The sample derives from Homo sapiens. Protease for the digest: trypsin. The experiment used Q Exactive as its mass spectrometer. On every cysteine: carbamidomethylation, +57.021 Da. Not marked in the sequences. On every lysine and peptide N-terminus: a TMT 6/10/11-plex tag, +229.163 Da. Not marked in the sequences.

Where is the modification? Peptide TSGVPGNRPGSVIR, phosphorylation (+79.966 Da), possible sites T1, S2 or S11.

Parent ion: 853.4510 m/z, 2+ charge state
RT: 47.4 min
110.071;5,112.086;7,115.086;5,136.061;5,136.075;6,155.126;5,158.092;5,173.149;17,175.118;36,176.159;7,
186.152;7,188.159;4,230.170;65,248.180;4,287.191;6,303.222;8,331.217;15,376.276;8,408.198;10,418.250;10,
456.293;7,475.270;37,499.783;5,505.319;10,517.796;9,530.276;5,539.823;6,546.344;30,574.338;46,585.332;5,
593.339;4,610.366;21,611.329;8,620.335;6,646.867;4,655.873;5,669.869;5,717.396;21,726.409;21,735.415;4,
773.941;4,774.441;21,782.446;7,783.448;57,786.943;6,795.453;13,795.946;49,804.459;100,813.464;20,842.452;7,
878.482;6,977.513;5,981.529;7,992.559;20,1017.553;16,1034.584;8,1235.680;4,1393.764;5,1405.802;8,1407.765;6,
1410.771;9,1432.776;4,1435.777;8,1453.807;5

S11 accounts for b2+ at 418.250, b3+ at 475.270 and b4+ at 574.338, which S2 cannot do. b1+ at 331.217, b3+ at 475.270 and b4+ at 574.338: consistent with S11, not with T1. It sits on S11: TSGVPGNRPGS(+79.97)VIR.

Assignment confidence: 99%
Peak annotations: y1+ 175.118 | b1+ 331.217 | b2+ 418.250 | b3+ 475.270 | b4+ 574.338 | b7+ 842.452 | b8++ 499.783 | y1-NH3+ 158.092 | y4-H3PO4+ 456.293 | y6-H3PO4+ 610.366 | y10-H3PO4+ 1034.584 | y10-H3PO4++ 517.796 | b8-NH3+ 981.529 | b11-H3PO4++ 611.329 | a1+ 303.222 | a4+ 546.344 | precursor-H3PO4++ 804.459 | imm(R-NH3) 112.086 | intact tag 230.170